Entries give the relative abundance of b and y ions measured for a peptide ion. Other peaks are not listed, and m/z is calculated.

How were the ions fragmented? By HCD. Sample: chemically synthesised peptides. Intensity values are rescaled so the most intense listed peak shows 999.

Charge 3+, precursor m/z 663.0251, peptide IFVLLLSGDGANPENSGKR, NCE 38
175.119	207	y1
261.160	999	b2
303.214	20	y2
360.228	595	b3
360.235	595	y3
394.206	140	y7(2+)
447.267	90	y4
451.228	48	y8(2+)
473.312	165	b4
515.257	64	y10(2+)
561.310	180	y5
572.771	22	y11(2+)
586.396	37	b5
601.281	51	y12(2+)
644.797	118	y13(2+)
690.353	69	y6
701.339	84	y14(2+)
757.882	36	y15(2+)
787.406	879	y7
814.424	21	y16(2+)
863.958	8	y17(2+)
901.449	251	y8
972.486	61	y9
1029.507	186	y10
1144.534	43	y11
1201.556	132	y12
1288.588	247	y13
1401.672	75	y14
1514.756	21	y15

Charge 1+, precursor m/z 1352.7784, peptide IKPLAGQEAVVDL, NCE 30
242.186	39	b2
523.360	129	b5
708.440	201	b7
837.483	418	b8
908.520	630	b9
1007.588	999	b10
1106.657	623	b11
1111.599	668	y11
1221.684	498	b12
1239.694	185	y12

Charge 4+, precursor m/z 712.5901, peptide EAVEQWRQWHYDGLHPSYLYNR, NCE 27
175.119	56	y1
201.087	191	b2
300.155	73	b3
452.225	114	y3
456.732	999	y7(2+)
565.309	119	y4
610.315	127	y10(2+)
645.968	48	b15(3+)
667.828	73	y11(2+)
675.821	98	b10(2+)
707.329	191	b17(3+)
728.373	236	y5
749.360	202	y12(2+)
764.368	79	y17(3+)
799.378	55	b19(3+)
807.054	102	y18(3+)
815.405	231	y6
817.889	126	y13(2+)
850.068	303	y19(3+)
883.091	359	y20(3+)
899.918	163	b14(2+)
912.457	417	y7
968.448	291	b15(2+)

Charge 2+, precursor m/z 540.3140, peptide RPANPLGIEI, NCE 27
132.102	187	y1
254.161	11	b2
261.145	213	y2
268.651	72	b5(2+)
325.193	68	b6(2+)
325.198	68	b3
353.703	279	b7(2+)
374.229	26	y3
410.245	316	b8(2+)
431.250	19	y4
439.241	220	b4
474.767	243	b9(2+)
536.294	11	b5
641.387	61	y6
649.378	362	b6
706.399	902	b7
755.430	4	y7
819.484	999	b8
948.526	431	b9

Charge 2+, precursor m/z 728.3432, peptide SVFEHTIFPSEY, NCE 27
182.081	304	y1
187.108	71	b2
311.124	101	y2
334.176	15	b3
398.156	76	y3
407.708	7	b7(2+)
463.219	13	b4
481.243	35	b8(2+)
495.209	999	y4
529.769	43	b9(2+)
573.285	25	b10(2+)
600.278	100	b5
635.293	4	y10(2+)
637.806	21	b11(2+)
642.277	242	y5
701.325	236	b6
814.409	421	b7
856.409	4	y7
961.478	974	b8
993.468	9	y8
1058.531	22	b9
1122.510	11	y9
1145.563	83	b10
1269.579	48	y10
1274.605	104	b11

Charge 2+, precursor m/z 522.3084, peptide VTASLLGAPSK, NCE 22
147.113	35	y1
201.123	999	b2
234.145	30	y2
272.160	62	b3
331.198	475	y3
343.216	19	y7(2+)
359.193	132	b4
386.732	9	y8(2+)
402.235	191	y4
422.250	93	y9(2+)
459.256	990	y5
472.277	215	b5
472.774	151	y10(2+)
572.340	688	y6
585.361	188	b6
642.382	48	b7
685.424	211	y7
713.419	83	b8
772.456	362	y8
810.472	5	b9
843.493	990	y9
897.504	8	b10
944.541	210	y10